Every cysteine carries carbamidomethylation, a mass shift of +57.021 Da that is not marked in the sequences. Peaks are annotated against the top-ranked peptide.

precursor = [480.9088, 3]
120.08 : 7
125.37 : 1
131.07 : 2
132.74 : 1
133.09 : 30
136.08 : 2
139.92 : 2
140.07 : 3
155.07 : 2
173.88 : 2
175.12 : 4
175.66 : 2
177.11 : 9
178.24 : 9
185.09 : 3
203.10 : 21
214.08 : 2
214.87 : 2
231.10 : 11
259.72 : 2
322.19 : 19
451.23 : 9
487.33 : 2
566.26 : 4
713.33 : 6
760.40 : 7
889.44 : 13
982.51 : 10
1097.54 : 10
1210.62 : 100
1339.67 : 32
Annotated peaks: 1210.62 y(9) | 1339.67 y(10) | 203.10 a(2) | 322.19 y(2) | 231.10 b(2) | 982.51 y(7) | 1097.54 y(8) | 451.23 y(3) | 120.08 imm F | 713.33 y(5) | 566.26 y(4) | 175.12 y(1)
Match: TELDRLFDEFR [confident, 99%]
Chemical formula: C64H97N17O21; Theoretical neutral mass: 1439.7045 Da; Matched intensity: 71%; Backbone bonds with an ion: 9 of 10; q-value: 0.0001; Taxon: Trichoplusia ni

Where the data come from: Organisms in this study: Spodoptera frugiperda and Trichoplusia ni. Sample details: strain: High Five; material: cells; extract: tryptic peptides, high pH reversed-phase prefractionated; method: MaxQuant Andromeda peak list, HCD FTMS. Proteolytic enzyme: trypsin. Where isotope peaks gave a fragment's charge, it was converted to its singly charged m/z.